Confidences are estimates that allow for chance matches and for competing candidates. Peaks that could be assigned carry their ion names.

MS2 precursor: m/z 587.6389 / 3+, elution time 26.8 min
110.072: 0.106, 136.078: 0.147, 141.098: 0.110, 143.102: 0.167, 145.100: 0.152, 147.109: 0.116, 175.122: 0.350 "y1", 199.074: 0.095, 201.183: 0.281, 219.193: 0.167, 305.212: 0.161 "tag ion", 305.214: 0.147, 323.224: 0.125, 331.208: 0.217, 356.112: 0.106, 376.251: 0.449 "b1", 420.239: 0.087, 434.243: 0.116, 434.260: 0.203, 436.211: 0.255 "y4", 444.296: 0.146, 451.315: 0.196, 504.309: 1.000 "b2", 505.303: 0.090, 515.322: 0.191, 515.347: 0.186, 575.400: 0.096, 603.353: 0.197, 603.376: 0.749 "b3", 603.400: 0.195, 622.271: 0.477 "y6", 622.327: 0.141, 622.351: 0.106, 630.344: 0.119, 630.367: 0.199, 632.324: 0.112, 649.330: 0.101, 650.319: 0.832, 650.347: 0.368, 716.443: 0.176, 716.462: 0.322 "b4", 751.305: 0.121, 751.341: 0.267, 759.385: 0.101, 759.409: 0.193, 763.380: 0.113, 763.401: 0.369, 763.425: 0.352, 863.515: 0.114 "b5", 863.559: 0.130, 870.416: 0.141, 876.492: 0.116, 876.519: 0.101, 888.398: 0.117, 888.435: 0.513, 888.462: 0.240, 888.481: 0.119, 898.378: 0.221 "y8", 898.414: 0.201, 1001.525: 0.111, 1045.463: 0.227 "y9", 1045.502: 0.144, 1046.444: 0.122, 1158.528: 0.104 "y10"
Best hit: [iTRAQ8plex]-AQVIFFEGESSSR
Conf.: 0.99
Precursor mass error: -5.6 ppm
Explained intensity: 32%
Bonds covered: 8 of 12
Observed mass: 1759.895 Da
Residues the ladder does not order: F6-E7, G8-E9

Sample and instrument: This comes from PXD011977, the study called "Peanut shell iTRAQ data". Sampled organism(s): Arachis hypogaea. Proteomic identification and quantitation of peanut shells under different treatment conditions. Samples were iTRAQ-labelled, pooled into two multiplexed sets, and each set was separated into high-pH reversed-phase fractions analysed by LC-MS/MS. Experimental condition: run type: fraction series; material: shell; extract: high-pH reversed-phase peptide fraction; itraq channels: mixed treatment conditions. Peptides were produced with trypsin as the protease. Analysis was carried out on TripleTOF 5600.